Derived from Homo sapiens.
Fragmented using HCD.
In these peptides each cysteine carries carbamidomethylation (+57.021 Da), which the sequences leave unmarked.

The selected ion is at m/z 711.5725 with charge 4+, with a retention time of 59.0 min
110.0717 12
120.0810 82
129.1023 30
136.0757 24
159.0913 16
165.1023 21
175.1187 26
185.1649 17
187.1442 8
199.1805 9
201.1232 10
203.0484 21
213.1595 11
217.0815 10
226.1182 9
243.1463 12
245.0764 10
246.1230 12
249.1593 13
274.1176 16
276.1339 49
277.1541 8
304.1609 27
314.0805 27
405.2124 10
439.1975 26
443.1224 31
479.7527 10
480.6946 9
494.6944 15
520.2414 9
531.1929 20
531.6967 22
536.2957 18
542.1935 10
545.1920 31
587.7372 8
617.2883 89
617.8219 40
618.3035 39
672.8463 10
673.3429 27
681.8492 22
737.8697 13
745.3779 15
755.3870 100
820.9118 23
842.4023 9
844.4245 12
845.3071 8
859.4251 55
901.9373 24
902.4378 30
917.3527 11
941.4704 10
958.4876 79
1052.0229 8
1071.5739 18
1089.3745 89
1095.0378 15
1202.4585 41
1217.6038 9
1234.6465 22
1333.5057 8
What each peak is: imm H at 110.0717; imm F at 120.0810; imm Y at 136.0757; y1 at 175.1187; int. LV-CO at 185.1649; int. LV at 213.1595; int. SE at 217.0815; int. NK at 243.1463; int. YL-CO at 249.1593; int. FQ at 276.1339; int. YL at 277.1541; y2 at 304.1609; int. QYL at 405.2124; int. FQY at 439.1975; y8++ at 479.7527; y4 at 520.2414; y9++ at 536.2957; y5 at 617.2883; y10++ at 617.8219; y11-H2O++ at 672.8463; y11-NH3++ at 673.3429; y11++ at 681.8492; y6 at 745.3779; y12++ at 755.3870; y13++ at 820.9118; y7-NH3 at 842.4023; y7 at 859.4251; y8-NH3 at 941.4704; y8 at 958.4876; y9 at 1071.5739; y10-NH3 at 1217.6038; y10 at 1234.6465
Proposed peptide: EGLHCDFACLMFQYLVNKPSEER [90%]
Molecular formula: C124H187N33O38S3
Theoretical neutral mass: 2842.2877 Da
Mass error: -9.4 ppm
Share of listed intensity explained: 58%
Organism: Homo sapiens